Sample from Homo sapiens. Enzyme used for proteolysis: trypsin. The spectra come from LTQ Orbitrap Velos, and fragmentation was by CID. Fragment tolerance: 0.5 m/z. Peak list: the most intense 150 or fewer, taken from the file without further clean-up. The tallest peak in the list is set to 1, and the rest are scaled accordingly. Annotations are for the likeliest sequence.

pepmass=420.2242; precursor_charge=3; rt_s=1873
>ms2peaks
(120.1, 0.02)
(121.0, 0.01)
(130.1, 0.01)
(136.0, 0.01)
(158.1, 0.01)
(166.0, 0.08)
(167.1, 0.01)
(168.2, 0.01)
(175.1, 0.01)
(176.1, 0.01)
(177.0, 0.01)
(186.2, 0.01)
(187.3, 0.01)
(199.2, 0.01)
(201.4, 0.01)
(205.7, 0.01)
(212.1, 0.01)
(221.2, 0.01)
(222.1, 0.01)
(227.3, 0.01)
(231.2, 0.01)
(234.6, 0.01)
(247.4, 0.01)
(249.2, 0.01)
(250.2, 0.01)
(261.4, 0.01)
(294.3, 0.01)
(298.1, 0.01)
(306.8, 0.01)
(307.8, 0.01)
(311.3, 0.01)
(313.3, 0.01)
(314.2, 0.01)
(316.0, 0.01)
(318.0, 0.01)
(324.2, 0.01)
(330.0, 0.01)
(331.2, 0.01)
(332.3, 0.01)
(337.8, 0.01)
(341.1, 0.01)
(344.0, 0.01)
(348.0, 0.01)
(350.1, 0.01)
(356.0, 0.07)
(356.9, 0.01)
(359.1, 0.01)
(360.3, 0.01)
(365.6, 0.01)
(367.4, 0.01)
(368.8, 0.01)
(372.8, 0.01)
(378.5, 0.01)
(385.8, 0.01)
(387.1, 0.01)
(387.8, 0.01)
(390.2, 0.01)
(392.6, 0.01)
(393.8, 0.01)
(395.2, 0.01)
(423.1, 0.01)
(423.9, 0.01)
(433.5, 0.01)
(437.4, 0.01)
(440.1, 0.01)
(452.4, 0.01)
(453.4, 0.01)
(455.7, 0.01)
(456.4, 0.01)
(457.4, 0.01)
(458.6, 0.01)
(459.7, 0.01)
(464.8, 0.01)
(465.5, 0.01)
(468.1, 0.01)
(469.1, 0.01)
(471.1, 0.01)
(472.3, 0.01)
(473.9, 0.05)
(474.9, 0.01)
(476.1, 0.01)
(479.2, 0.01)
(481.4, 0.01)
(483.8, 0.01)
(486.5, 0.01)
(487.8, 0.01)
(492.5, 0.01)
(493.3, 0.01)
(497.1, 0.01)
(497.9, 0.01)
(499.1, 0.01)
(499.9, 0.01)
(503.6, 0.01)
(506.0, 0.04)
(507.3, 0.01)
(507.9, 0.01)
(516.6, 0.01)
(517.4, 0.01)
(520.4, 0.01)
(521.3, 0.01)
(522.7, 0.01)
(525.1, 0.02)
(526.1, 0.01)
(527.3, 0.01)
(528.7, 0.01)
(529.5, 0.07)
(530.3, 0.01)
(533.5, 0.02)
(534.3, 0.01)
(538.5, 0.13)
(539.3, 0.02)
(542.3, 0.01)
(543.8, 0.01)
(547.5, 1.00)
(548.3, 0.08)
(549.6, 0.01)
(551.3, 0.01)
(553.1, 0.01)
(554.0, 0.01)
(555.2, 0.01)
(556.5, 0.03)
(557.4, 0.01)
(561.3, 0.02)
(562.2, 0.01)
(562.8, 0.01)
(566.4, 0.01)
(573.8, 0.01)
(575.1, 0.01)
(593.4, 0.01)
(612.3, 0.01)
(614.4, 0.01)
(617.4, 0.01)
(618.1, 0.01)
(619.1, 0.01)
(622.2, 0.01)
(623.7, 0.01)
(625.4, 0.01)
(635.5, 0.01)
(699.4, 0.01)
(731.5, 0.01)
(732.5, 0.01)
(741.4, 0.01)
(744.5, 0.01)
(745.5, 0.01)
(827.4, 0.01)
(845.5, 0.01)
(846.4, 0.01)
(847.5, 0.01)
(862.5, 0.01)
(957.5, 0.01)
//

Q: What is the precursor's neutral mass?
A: A neutral mass of 1257.651 Da follows from (m/z − 1.00728) × 3.

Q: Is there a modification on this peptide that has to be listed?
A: No, none.

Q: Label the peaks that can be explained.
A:
166.0	y1
506.0	y8++
556.5	y9++
473.9	b8++
547.5	b9++
538.5	b9-H2O++

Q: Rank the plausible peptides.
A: FTTKRPNTFF
Confidence: confident, 99%

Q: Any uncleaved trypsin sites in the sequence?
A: Missed cleavage count: 1; located after K4.

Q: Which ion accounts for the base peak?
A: What appears at m/z 547.5 is b9++, namely the first 9 residues (FTTKRPNTF), charge 2+.

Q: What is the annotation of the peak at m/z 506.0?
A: Identity of m/z 506.0: y8++ - the last 8 residues (TKRPNTFF), charge 2+.